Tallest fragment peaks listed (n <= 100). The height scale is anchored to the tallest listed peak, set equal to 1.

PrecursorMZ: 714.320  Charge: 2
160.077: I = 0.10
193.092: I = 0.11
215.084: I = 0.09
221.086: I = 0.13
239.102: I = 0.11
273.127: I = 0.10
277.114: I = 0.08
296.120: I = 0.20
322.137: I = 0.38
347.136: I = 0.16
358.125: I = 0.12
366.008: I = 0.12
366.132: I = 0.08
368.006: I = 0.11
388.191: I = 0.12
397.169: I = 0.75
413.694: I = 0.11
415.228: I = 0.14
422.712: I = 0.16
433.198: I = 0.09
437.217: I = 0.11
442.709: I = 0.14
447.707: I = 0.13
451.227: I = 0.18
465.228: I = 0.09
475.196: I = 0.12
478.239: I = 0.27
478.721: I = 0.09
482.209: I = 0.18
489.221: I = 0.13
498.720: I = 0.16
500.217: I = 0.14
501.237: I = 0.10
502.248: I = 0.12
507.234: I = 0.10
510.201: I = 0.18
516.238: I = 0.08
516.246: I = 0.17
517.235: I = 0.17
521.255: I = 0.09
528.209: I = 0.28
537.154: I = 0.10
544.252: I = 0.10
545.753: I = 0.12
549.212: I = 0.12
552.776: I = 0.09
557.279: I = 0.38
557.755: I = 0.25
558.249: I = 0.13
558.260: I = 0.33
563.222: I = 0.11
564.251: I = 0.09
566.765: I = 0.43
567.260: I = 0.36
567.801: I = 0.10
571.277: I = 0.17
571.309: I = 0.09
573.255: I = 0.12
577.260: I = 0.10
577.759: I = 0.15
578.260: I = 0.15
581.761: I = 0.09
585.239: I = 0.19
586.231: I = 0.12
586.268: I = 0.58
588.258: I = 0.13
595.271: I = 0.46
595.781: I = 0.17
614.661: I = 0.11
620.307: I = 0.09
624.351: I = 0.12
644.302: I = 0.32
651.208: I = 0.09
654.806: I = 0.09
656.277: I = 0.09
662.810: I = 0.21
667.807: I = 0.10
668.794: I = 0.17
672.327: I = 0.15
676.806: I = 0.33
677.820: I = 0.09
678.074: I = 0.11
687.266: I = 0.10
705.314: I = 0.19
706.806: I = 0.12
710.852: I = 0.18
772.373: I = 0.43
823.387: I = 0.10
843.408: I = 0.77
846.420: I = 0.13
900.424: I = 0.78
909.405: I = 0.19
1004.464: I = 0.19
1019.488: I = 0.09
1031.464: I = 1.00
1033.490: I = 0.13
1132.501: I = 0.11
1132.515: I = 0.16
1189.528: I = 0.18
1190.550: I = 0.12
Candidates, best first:
1) GTNRGASQAGMTGYG [0.99]
Elemental formula: C56H90N20O22S
Monoisotopic mass: 1426.6259 Da
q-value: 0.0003
Interpreted peaks: y2 (239.102), y3 (296.120), y4 (397.169), y5 (528.209), y6 (585.239), y7 (656.277), y12++ (578.260), b6 (557.279), b7 (644.302), b8 (772.373), b9 (843.408), b10 (900.424), b11 (1031.464), b11++ (516.238), b12 (1132.515), b12++ (566.765), b13 (1189.528), b13++ (595.271), b14++ (676.806), y5-H2O (510.201), b9-NH3++ (413.694), b11-H2O++ (507.234), b12-H2O++ (557.755), b12-NH3++ (558.249), b13-H2O++ (586.268), b14-H2O++ (667.807), prec-H2O++ (705.314), internal TGY (322.137), internal GMTG (347.136), b12-H2O++ 13C (558.260)

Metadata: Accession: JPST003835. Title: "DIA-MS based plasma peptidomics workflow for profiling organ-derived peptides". Origin (species): Mus musculus. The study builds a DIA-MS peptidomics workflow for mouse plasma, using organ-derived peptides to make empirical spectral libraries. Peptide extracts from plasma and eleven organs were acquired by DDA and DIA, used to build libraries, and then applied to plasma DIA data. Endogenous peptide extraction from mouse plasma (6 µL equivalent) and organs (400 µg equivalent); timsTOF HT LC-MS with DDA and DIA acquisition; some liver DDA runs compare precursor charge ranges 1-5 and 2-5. Experimental condition: material: kidney; extract: endogenous peptide extract. Digestion: none; peptides measured without protease treatment. Instrument of acquisition: timsTOF HT.